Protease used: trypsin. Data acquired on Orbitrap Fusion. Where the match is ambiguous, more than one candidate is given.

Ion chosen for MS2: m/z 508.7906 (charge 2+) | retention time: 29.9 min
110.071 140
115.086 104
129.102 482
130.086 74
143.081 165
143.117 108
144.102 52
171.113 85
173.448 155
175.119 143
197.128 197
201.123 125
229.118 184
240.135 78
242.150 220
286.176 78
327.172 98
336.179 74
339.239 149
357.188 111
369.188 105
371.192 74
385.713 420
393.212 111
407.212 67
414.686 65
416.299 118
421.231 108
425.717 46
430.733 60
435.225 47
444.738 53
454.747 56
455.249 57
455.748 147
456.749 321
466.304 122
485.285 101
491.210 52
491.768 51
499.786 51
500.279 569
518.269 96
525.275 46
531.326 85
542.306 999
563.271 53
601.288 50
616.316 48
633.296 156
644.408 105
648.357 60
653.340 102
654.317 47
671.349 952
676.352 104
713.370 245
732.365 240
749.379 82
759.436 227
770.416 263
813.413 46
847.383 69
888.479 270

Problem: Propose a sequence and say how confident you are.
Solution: KEDIDKIR (very high, 98%)

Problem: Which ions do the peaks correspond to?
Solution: [(175.119, "y1"), (416.299, "y3"), (531.326, "y4"), (644.408, "y5"), (759.436, "y6"), (888.479, "y7"), (444.738, "y7++"), (601.288, "b5"), (240.135, "b2-H2O"), (499.786, "p-H2O++"), (500.279, "p-NH3++")]